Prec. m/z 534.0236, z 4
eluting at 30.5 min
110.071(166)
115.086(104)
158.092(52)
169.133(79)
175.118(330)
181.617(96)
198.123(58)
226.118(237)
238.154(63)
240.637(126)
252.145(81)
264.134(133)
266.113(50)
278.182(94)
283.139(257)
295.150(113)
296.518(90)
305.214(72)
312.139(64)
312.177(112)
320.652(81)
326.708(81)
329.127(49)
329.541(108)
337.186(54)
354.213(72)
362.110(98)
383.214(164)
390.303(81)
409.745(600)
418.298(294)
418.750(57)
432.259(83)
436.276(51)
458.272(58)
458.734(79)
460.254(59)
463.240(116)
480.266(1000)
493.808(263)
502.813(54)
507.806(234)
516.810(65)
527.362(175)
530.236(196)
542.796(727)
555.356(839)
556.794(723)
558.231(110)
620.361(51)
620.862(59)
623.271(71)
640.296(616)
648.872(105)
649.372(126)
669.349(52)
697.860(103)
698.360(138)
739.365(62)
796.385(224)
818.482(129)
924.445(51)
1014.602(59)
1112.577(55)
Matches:
* (+304.21)-LHPPS(+79.97)PVPQGVC(+57.02)PAHR | 99%
Modifications: a TMTpro tag on the N-terminus, phosphorylation on S5 and carbamidomethylation on C12
Molecular formula: C85[13C]7H147N26[15N]2O26PS
Calculated mass: 2132.0675 Da
Share of listed intensity explained: 77%
Interpreted peaks:
y4 480.266
b2 555.356
b7^2 556.794
y5 640.296
b5-H3PO4^2 409.745
y1 175.118
b1 418.298
int. PQG 283.139
int. PQ 226.118
b7-H3PO4^2 507.806
y7 796.385
a2 527.362
imm. H 110.071
y3 383.214
b10^2 isotope 698.360
b5-H3PO4 818.482
b10-H3PO4^2 isotope 649.372
y4^2 240.637
y4-NH3 463.240
y2-NH3 295.150
y2 312.177
int. PPS(+79.97)PV 558.231
b10-H3PO4^2 648.872
b10^2 697.860
int. PPS(+79.97) 362.110
b2^2 278.182
y5^2 320.652
a1 390.303
b3^2 326.708
b5^2 458.734
tag ion 305.214
y5-NH3 623.271
y5-NH3^2 312.139
y6 739.365
b9-H3PO4^2 isotope 620.862
b7-H3PO4 1014.602
b6-H3PO4^2 458.272
int. PQ-CO 198.123
b7 1112.577
y1-NH3 158.092
b9^2 669.349
y8 924.445
b9-H3PO4^2 620.361
int. C(+57.02)PA 329.127

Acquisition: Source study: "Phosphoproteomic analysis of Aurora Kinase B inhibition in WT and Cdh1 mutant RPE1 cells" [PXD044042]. Organism of origin: Homo sapiens. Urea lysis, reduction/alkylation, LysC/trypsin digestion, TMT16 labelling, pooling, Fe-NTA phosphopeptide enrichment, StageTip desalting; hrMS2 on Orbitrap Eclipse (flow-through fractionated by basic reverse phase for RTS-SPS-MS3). enzyme=trypsin. Instrument: Orbitrap Eclipse (fragmentation by HCD).